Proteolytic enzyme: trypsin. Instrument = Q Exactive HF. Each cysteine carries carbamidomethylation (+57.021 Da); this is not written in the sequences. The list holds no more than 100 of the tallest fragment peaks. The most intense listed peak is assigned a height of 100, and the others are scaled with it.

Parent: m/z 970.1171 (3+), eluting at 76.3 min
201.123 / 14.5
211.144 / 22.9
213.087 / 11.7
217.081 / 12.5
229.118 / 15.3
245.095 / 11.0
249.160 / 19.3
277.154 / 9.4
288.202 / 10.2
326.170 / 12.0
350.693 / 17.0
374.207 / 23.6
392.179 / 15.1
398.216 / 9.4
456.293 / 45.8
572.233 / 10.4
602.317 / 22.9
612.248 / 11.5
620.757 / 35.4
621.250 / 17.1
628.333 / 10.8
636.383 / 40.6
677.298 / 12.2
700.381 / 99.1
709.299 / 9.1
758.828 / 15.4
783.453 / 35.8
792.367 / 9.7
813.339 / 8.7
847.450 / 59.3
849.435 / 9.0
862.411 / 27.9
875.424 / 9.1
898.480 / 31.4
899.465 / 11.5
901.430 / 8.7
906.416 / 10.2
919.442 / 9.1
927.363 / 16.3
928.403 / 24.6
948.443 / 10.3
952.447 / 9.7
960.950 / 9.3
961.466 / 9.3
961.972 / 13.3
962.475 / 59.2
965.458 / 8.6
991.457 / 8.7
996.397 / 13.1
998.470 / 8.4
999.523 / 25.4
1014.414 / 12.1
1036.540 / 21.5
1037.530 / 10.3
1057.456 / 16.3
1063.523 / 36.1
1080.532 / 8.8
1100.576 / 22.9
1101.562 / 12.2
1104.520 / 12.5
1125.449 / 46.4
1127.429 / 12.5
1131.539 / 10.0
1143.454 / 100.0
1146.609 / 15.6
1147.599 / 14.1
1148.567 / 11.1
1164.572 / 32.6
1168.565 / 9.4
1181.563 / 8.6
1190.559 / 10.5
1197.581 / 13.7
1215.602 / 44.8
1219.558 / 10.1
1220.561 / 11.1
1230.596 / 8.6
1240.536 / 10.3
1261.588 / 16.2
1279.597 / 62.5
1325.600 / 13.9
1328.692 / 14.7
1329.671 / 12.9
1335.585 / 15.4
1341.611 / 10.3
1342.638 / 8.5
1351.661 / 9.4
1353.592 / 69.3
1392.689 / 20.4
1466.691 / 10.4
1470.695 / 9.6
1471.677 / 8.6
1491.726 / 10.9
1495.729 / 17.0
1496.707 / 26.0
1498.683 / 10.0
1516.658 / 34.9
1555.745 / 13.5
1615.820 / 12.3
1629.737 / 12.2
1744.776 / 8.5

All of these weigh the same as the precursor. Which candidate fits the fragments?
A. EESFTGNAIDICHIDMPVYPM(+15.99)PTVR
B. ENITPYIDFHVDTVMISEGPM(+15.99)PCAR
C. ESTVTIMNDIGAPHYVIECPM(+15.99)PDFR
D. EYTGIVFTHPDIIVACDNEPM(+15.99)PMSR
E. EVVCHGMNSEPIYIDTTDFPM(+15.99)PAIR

Answer E: EVVCHGMNSEPIYIDTTDFPM(+15.99)PAIR. Matching the b and y ions to the spectrum gives 0 for A, 2 for B, 6 for C, 0 for D and 23 for E.

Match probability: 0.99
Peak assignments: 201.123 (a2); 211.144 (internal PI); 217.081 (internal SE); 229.118 (b2); 245.095 (internal PM(+15.99)); 249.160 (internal IY-CO); 277.154 (internal IY); 288.202 (y2); 350.693 (y6^2); 374.207 (internal PIY); 392.179 (internal YID); 456.293 (y4); 572.233 (b10^2); 602.317 (internal PIYID); 612.248 (b11-NH3^2); 620.757 (b11^2); 636.383 (y6-CH4SO); 677.298 (b12^2); 700.381 (y6); 758.828 (b13^2); 783.453 (y7-CH4SO); 813.339 (b7); 847.450 (y7); 898.480 (y8-CH4SO); 962.475 (y8); 996.397 (b9-H2O); 999.523 (y9-CH4SO); 1014.414 (b9); 1063.523 (y9); 1100.576 (y10-CH4SO); 1125.449 (b10-H2O); 1143.454 (b10); 1164.572 (y10); 1215.602 (y11-CH4SO); 1261.588 (y11-H2O); 1279.597 (y11); 1325.600 (a12); 1328.692 (y12-CH4SO); 1335.585 (b12-H2O); 1353.592 (b12); 1392.689 (y12); 1516.658 (b13); 1555.745 (y13); 1629.737 (b14); 1744.776 (b15)